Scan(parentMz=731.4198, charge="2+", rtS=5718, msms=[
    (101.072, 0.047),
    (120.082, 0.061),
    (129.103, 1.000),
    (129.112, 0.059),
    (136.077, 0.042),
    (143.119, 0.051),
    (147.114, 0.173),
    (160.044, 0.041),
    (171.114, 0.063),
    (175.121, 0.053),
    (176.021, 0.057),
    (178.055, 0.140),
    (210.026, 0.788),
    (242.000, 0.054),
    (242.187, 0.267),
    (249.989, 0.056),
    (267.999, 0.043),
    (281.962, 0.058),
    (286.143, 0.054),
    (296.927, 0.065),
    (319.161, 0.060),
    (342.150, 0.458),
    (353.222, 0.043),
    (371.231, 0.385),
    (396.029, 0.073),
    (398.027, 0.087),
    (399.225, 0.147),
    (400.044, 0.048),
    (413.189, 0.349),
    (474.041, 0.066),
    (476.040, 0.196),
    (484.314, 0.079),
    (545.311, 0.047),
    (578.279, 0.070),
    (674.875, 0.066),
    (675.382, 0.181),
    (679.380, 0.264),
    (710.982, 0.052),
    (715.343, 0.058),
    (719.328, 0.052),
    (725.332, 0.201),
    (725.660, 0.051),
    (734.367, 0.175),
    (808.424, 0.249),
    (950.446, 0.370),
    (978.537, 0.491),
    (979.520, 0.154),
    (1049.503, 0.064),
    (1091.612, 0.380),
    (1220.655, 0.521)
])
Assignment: LKEIGLEGFTGAVK
Estimated confidence: 99%
Modified residues: none | Molecular formula: C67H112N16O20 | Monoisotopic mass: 1460.8239 Da | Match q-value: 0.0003 | Observed mass: 1460.825 Da
Fragment matches:
ion	m/z
y1	147.114
y7	679.380
y8	808.424
y10	978.537
y11	1091.612
y12	1220.655
y13(2+)	674.875
b2	242.187
b3	371.231
b4	484.314
y1-H2O	129.103
b3-H2O	353.222
immonium F	120.082

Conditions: The digestion used trypsin. The mass spectrometer used for acquisition was Q Exactive.